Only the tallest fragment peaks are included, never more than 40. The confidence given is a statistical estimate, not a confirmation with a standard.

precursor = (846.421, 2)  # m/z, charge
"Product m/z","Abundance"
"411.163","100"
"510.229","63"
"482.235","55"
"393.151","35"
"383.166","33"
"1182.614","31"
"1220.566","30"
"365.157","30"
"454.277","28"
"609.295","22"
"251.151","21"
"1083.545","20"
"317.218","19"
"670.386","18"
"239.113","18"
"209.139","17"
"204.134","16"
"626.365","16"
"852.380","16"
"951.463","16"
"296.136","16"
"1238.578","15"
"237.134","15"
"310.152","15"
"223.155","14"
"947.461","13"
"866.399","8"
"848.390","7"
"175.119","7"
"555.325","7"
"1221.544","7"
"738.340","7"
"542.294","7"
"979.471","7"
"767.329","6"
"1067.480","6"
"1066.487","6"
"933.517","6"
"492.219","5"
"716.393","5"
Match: DGTHVVENVDATHIGK
Estimated probability: 99%
Elemental formula: C71H114N22O26; Monoisotopic mass: 1690.8275 Da; Bond coverage: 11 of 15; From protein: Coagulation factor XIII A chain (F13A1, P00488); Location: 448-463; Organism: Homo sapiens; Residues whose order the peaks leave open: D1-H4, G15-K16
Peak assignments: y2 204.134, int HV-CO 209.139, int HI-CO 223.155, int HV 237.134, int TH 239.113, int HI 251.151, int GTH 296.136, int ATH 310.152, y3 317.218, a4 383.166, b4-H2O 393.151, b4 411.163, y4 454.277, a5 482.235, b5-H2O 492.219, b5 510.229, y5 555.325, b6 609.295, y6 626.365, b7 738.340, b8 852.380, b9 951.463, b10 1066.487, y10 1083.545, y11 1182.614, b12-H2O 1220.566, b12-NH3 1221.544, b12 1238.578

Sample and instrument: The sample analysed here came from Homo sapiens. Recorded for this sample: material: skin, inner arm (sun-protected); extract: cellular fraction (NaCl/CHAPS). The protease here was trypsin. Data were collected on LTQ Orbitrap Velos.